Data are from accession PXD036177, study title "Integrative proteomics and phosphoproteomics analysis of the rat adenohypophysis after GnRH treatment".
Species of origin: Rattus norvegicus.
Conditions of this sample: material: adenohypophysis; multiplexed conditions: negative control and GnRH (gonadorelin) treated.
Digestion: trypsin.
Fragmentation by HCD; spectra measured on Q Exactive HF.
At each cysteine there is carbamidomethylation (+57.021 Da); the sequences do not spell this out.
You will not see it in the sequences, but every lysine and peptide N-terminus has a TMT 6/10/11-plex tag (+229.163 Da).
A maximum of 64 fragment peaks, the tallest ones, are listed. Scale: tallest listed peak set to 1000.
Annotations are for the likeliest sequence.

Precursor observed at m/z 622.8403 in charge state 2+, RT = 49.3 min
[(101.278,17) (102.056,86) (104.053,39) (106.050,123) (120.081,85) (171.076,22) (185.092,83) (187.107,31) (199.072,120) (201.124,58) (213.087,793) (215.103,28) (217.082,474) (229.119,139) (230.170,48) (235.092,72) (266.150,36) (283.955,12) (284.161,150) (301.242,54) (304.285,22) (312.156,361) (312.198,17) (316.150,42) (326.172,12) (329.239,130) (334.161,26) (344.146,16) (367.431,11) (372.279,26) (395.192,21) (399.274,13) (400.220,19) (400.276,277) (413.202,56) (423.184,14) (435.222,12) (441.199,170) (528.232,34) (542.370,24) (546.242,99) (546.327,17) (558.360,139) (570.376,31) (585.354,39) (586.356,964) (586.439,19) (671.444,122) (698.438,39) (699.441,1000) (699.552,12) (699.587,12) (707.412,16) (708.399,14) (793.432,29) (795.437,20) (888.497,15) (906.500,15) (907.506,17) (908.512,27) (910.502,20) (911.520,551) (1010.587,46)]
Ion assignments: 102.056 [imm. E] | 106.050 [y1] | 185.092 [int. PD-28] | 187.107 [int. DV-28] | 201.124 [int. VE-28] | 213.087 [int. PD] | 215.103 [int. DV] | 217.082 [y2-18] | 229.119 [int. VE] | 230.170 [tag ion] | 235.092 [y2] | 301.242 [a1] | 312.156 [int. PDV] | 316.150 [y3-18] | 326.172 [int. IPD] | 329.239 [b1] | 334.161 [y3] | 344.146 [int. DVE] | 372.279 [a2] | 400.276 [b2] | 441.199 [int. PDVE] | 528.232 [y5-18] | 546.242 [y5] | 558.360 [a3] | 586.356 [b3] | 671.444 [a4] | 699.441 [b4] | 911.520 [b6] | 1010.587 [b7]
Top candidate: VAWIPDVES
Confidence: very strong
Elemental formula: C55[13C]4H90N11[15N]O17 | Calculated monoisotopic mass: 1243.6651 Da | Precursor error: +0.7 ppm | Share of listed intensity explained: 85% | Source protein: Secretogranin-2 (Scg2, P10362) | Protein's organism: Rattus norvegicus | Order taken from the database: P5-D6